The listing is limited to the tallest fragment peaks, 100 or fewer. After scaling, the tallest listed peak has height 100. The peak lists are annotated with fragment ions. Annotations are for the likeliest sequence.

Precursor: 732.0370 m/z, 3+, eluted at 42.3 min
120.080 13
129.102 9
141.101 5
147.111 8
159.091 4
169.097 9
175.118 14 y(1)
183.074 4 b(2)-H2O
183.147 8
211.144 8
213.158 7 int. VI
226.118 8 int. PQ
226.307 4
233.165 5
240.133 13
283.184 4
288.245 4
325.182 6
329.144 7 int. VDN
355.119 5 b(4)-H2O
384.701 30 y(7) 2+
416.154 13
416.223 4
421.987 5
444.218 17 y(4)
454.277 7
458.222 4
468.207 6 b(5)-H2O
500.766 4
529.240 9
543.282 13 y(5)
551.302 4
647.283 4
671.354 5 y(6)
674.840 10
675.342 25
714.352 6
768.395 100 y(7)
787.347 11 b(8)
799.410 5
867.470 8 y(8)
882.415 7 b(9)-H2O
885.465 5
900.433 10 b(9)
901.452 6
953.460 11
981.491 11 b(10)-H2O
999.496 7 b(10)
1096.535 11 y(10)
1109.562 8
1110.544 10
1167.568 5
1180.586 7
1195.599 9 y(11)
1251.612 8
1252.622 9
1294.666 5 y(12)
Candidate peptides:
* EADGIDSVIVVDNVPQVGPDR | very high
Calculated mass: 2193.0913 Da; Matched intensity: 53%; Bond coverage: 10 of 20; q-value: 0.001; Species: Homo sapiens; Specificity: one end was not made by the enzyme; Order taken from the database: E1-V8, D12-N13, G18-D20

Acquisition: The proteins underwent trypsin digestion. MS instrument: Orbitrap Exploris 480 | fragmentation: HCD.